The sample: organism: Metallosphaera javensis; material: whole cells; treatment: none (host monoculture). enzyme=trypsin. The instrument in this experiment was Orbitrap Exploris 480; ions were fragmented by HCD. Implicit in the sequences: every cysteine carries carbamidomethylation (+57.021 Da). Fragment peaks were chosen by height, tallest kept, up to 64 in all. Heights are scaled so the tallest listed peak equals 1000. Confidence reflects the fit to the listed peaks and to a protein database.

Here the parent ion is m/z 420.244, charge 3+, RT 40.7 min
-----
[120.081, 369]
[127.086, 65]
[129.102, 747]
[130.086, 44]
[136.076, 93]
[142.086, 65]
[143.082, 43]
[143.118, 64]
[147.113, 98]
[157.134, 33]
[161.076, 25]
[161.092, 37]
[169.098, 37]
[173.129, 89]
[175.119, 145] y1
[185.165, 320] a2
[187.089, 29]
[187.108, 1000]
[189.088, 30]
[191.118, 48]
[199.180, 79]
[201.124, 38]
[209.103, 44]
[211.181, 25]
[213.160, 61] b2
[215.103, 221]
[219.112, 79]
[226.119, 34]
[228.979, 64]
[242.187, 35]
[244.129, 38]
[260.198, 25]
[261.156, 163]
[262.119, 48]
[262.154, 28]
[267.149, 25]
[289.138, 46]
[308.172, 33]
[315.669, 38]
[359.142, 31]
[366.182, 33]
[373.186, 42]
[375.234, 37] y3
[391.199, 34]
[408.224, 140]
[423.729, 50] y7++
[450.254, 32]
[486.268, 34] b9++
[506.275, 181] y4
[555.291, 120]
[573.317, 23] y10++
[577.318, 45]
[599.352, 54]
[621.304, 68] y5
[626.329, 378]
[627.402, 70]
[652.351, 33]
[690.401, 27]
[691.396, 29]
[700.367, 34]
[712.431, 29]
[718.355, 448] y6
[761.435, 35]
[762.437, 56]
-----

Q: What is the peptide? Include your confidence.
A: LVSLKPN[Deamidated]MSLR, probability 99%

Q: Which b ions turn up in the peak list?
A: b2 and b9.